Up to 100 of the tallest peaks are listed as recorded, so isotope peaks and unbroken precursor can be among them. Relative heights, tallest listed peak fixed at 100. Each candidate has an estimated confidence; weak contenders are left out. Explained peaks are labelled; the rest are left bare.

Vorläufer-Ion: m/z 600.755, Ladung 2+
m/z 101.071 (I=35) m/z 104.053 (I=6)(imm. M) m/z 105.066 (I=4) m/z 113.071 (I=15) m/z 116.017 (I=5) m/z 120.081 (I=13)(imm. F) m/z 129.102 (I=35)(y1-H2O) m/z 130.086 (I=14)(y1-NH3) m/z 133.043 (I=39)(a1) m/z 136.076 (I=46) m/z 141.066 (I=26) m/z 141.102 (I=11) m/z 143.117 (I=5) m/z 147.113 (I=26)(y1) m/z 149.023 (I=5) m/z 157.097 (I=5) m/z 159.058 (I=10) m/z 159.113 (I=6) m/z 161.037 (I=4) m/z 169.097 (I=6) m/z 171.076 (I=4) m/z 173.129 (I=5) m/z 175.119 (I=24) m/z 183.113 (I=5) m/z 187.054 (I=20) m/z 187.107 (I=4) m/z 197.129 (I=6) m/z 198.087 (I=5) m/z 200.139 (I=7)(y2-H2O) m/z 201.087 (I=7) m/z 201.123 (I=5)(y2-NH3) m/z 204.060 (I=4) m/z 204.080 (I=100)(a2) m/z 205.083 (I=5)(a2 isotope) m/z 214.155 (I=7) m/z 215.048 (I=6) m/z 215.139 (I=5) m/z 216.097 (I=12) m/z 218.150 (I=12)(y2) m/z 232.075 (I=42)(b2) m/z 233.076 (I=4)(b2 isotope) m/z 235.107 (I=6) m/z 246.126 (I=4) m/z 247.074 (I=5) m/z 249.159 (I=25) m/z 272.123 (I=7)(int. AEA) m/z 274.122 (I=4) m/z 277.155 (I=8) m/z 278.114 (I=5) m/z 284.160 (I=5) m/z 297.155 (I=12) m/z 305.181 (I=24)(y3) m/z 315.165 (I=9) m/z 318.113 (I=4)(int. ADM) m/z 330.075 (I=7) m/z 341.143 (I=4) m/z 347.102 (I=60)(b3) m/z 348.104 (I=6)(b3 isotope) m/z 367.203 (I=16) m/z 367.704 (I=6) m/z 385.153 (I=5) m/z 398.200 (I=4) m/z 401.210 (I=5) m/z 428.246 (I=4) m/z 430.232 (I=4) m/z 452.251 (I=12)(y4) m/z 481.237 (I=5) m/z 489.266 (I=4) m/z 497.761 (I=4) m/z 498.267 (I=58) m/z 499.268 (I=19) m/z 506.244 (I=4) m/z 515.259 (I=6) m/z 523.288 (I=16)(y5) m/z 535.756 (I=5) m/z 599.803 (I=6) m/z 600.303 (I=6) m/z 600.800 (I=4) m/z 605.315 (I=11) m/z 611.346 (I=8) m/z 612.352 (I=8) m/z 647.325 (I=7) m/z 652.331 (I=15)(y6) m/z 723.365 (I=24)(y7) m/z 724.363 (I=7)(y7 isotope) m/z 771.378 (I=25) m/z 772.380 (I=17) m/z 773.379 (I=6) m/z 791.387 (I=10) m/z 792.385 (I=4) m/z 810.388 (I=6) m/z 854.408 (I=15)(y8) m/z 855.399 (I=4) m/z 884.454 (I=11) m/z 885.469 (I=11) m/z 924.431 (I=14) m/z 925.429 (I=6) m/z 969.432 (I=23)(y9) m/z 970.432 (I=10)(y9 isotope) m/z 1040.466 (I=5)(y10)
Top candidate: C(cam)ADMAEAFSAK - 99%
Modifications: carbamidomethylation on C1 | Theoretical neutral mass: 1199.4951 Da | Share of listed intensity explained: 43% | Bonds covered: 10 of 10 | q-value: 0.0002 | Source protein: Serotransferrin (meltf, A0A1S3KL73) | Residues: 370-380 | Species: Salmo salar | Precursor neutral mass: 1199.495 Da | Order taken from the database: none
Likely also present: VSQIC(cam)LPPER/2 at m/z 599.82, with y1 175.119, b2 187.107, b3 315.165, y4 498.267, y5 611.346, y6 771.378

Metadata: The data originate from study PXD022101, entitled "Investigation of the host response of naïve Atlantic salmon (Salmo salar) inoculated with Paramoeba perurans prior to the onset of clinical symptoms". The sample is from Salmo salar. Protease: trypsin. Fragmentation by HCD; spectra measured on Q Exactive.